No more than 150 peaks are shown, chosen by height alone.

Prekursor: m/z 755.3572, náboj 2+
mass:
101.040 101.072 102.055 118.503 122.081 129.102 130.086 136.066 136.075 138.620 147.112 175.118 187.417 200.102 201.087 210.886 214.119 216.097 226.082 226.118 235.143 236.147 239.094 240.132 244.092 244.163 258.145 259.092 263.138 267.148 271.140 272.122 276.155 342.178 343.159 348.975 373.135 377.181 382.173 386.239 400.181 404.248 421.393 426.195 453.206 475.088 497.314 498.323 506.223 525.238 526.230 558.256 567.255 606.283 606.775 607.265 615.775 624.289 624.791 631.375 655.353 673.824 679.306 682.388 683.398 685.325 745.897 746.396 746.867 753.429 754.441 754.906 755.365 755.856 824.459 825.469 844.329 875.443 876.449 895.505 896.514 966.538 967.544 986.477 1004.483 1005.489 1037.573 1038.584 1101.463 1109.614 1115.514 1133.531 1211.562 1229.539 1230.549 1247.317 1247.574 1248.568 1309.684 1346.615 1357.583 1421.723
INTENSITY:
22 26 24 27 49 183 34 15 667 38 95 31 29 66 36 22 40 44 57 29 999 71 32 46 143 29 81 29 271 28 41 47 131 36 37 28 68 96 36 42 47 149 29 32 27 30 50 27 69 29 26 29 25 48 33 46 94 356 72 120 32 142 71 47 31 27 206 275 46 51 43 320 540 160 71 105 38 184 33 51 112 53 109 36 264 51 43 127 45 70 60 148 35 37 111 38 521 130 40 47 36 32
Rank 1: YVNEEEDNIKEK
Est. probability: 0.99
PTMs: none | Chemical formula: C64H100N16O26 | Intensity explained: 61% | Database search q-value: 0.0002 | From protein: STAS domain-containing protein (AXG93_3791s1000, A0A176WQT0) | Position in protein: 570-581
Peak assignments:
* 147.112 = y_1
* 276.155 = y_2
* 404.248 = y_3
* 631.375 = y_5
* 746.396 = y_6
* 875.443 = y_7
* 1004.483 = y_8
* 1133.531 = y_9
* 1247.574 = y_10
* 624.289 = y_10^2
* 673.824 = y_11^2
* 263.138 = b_2
* 377.181 = b_3
* 506.223 = b_4
* 129.102 = y_1-18
* 130.086 = y_1-17
* 258.145 = y_2-18
* 386.239 = y_3-18
* 986.477 = y_8-18
* 1115.514 = y_9-18
* 1230.549 = y_10-17
* 615.775 = y_10-17^2
* 235.143 = a_2
* 214.119 = int VN
* 216.097 = int NE-28
* 226.082 = int NE-18
* 244.092 = int NE
* 259.092 = int EE
* 343.159 = int VNE
* 373.135 = int NEE
* 102.055 = immonium E
* 136.075 = immonium Y
* 236.147 = a_2 M+1
* 624.791 = y_10^2 M+1
* 876.449 = y_7 M+1
* 1005.489 = y_8 M+1
* 1248.568 = y_10 M+1
Looks chimeric with: QAAEAAAAAAGQPRPK, charge 2, m/z 754.40; its peaks: b_2 200.102, y_2 244.163, b_3 271.140, b_4 400.181, y_4 497.314, y_7 753.429, b_9 755.365, y_9 895.505

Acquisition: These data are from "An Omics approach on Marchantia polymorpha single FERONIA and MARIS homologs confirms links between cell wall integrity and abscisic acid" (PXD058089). Sample source (organism): Marchantia polymorpha. Protein digestion was performed with trypsin. The peptide ions were fragmented by HCD; the mass spectrometer was Q Exactive Plus.